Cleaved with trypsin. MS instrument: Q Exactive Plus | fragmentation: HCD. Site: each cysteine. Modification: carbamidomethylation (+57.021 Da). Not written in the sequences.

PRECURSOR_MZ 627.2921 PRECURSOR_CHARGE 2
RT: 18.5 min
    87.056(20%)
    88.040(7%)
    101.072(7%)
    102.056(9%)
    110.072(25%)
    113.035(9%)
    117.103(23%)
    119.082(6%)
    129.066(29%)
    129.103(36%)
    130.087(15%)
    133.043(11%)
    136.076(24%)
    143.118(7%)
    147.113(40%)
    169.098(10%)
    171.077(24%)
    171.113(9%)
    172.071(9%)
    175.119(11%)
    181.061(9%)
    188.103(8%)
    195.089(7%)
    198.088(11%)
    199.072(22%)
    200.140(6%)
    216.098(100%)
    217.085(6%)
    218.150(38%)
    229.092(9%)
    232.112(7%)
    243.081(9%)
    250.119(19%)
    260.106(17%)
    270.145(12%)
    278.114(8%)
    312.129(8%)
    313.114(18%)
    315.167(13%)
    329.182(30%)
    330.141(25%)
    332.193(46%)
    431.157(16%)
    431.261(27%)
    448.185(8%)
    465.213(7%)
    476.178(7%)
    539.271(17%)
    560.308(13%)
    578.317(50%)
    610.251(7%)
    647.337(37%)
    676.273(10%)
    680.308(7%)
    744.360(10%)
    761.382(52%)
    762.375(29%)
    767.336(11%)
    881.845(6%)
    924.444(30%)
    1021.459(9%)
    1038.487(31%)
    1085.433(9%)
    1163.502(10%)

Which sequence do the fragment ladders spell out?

The 2+ precursor ion, m/z 627.2921, has neutral mass 1252.570 Da.

y series, C-terminal end first, starting from the mass of water plus a proton (19.018):
y1 147.113: +128.095 = K
y2 218.150: +71.037 = A
y3 332.193: +114.043 = N
y4 431.261: +99.068 = V
y5 560.308: +129.047 = E
y6 647.337: +87.029 = S
y7 761.382: +114.045 = N
y8 924.444: +163.062 = Y
y9 1038.487: +114.043 = N
Difference between MH+ and the last y ion: 215.09 = a gap that fits N + T, or Q + S (order open)

Here is the b series, read from the N-terminus and starting from a proton (1.007):
b2 216.098: +215.091 = a gap that fits N + T, or Q + S (order open)
b3 330.141: +114.043 = N

Combined: [215.091 Da]NYNSEVNAK. These steps give only the mass of each gap.

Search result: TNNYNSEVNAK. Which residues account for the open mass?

TN accounts for the 215.091 gap (calc. 215.091).
Total: 1252.568 Da calculated, 1252.570 Da from the precursor.

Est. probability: 99%
Annotation:
* 87.056 = N immonium
* 102.056 = E immonium
* 129.103 = y1-H2O
* 130.087 = y1-NH3
* 136.076 = Y immonium
* 147.113 = y1
* 188.103 = a2
* 198.088 = b2-H2O
* 199.072 = b2-NH3
* 200.140 = y2-H2O
* 216.098 = b2
* 218.150 = y2
* 229.092 = int NN
* 250.119 = int NY-CO
* 278.114 = int NY
* 312.129 = b3-H2O
* 313.114 = b3-NH3
* 315.167 = y3-NH3
* 330.141 = b3
* 332.193 = y3
* 431.261 = y4
* 476.178 = b4-NH3
* 560.308 = y5
* 647.337 = y6
* 676.273 = b6-H2O
* 744.360 = y7-NH3
* 761.382 = y7
* 924.444 = y8
* 1021.459 = y9-NH3
* 1038.487 = y9